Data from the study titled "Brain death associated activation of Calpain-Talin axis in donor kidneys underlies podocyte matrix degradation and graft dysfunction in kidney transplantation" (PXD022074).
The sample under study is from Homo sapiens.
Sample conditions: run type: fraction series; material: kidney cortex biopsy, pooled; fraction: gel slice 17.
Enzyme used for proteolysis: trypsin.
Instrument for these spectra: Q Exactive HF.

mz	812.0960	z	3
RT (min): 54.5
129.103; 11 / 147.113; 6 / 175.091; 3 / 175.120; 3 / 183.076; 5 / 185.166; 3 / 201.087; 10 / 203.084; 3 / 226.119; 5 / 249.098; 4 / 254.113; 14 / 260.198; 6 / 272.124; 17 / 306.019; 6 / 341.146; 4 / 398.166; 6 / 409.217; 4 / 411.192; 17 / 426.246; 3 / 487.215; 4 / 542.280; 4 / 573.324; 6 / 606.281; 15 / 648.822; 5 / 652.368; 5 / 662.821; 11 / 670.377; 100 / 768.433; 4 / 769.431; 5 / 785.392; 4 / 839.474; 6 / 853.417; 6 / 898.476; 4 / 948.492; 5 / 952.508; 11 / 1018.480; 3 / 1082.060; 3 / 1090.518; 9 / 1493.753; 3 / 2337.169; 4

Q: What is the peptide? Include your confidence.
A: [Acetyl]-ASASGAMAKHEQILVLDPPTDLK
Assignment confidence: 99%

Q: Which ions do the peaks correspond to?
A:
y1-H2O+ 129.10
y1+ 147.11
int AM-CO 175.09
b2-H2O+ 183.08
b2+ 201.09
int AM 203.08
b3-H2O+ 254.11
y2+ 260.20
b3+ 272.12
b4-H2O+ 341.15
b5-H2O+ 398.17
b6+ 487.22
y5+ 573.32
b12++ 606.28
y6-H2O+ 652.37
b13++ 662.82
y6+ 670.38
y8+ 898.48

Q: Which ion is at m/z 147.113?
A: m/z 147.113 is assigned as y1+, that is, the last residue (K), charge 1+.

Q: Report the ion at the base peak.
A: The peak at m/z 670.377 comes from y6+, that is, the last 6 residues (PPTDLK), charge 1+.